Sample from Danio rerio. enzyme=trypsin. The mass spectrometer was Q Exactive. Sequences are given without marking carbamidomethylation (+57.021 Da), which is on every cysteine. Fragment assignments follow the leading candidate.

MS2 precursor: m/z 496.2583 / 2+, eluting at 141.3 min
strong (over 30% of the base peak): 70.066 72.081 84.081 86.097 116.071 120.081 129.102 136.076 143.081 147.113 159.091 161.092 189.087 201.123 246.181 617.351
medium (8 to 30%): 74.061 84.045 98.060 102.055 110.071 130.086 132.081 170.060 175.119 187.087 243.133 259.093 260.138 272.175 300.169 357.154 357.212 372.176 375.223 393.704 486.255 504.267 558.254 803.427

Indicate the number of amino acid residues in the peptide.
8 residues long.

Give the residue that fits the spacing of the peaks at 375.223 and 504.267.
Gap 129.044: glutamate (E), residue mass 129.043.

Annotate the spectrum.
147.113 y1 +K, 246.181 y2 +V, 375.223 y3 +E, 504.267 y4 +E, 617.351 y5 +L, 803.427 y6 +W, 189.087 b2 +ST, 129.102 y1-H2O, 130.086 y1-NH3, 357.212 y3-H2O, 486.255 y4-H2O, 393.704 y6-NH3^2+, 357.154 b3-H2O, 161.092 a2, 243.133 int. LE, 259.093 int. EE, 272.175 int. WL-CO, 300.169 int. WL, 372.176 int. LEE, 558.254 int. WLEE, 72.081 immonium V, 74.061 immonium T, 84.045 immonium E-H2O, 84.081 immonium K-NH3, 86.097 immonium L/I, 102.055 immonium E, 159.091 immonium W

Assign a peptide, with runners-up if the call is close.
STWLEEVK (confident, 99%)

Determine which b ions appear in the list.
b2.

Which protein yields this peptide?
Aspartate aminotransferase (got2b, Q7ZWF5), residues 336 to 343.